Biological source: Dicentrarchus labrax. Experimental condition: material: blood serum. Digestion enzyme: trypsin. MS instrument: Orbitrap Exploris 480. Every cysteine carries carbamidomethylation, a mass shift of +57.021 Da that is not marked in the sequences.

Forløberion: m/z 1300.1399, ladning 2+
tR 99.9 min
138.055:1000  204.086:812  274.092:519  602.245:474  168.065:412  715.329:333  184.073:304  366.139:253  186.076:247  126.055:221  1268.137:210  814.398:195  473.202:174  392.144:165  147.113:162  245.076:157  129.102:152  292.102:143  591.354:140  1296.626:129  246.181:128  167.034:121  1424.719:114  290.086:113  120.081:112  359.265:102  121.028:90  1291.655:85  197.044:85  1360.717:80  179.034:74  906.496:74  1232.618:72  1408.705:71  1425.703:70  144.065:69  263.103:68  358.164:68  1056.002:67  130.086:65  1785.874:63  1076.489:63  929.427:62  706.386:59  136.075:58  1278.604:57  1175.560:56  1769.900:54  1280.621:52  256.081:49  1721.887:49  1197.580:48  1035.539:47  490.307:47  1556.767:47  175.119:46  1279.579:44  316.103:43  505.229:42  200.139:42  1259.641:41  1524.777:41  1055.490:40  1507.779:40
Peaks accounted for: 147.113 [y1], 246.181 [y2], 359.265 [y3], 490.307 [y4], 591.354 [y5], 706.386 [y6], 906.496 [y8], 1035.539 [y9], 1296.626 [y11], 1424.719 [y12], 1785.874 [y15], 473.202 [b4], 602.245 [b5], 715.329 [b6], 814.398 [b7], 929.427 [b8], 1076.489 [b9], 1175.560 [b10], 1055.490 [b18++], 129.102 [y1-H2O], 130.086 [y1-NH3], 1232.618 [y11-CH4SO], 1278.604 [y11-H2O], 1279.579 [y11-NH3], 1360.717 [y12-CH4SO], 1721.887 [y15-CH4SO], 1268.137 [precursor-CH4SO++], 392.144 [internal FDE], 505.229 [internal FDEL], 120.081 [Imm-F]
Leading candidate: [-17.0265]-QVFDELVDFVKNM[+15.9949]ESLDTMLVK - 0.99
Modifications: cyclisation to pyroglutamate on the N-terminus and oxidation on M13 | Chemical formula: C116H183N25O38S2 | Mass error: +2.1 ppm | Share of listed intensity explained: 38% | Cleavages seen: 16 of 21 | Source protein: Vitellogenin domain-containing protein (apobb.1, A0A8C4GX89) | Protein positions: 3675-3696 | Protein's organism: Dicentrarchus labrax | Neutral mass: 2598.265 Da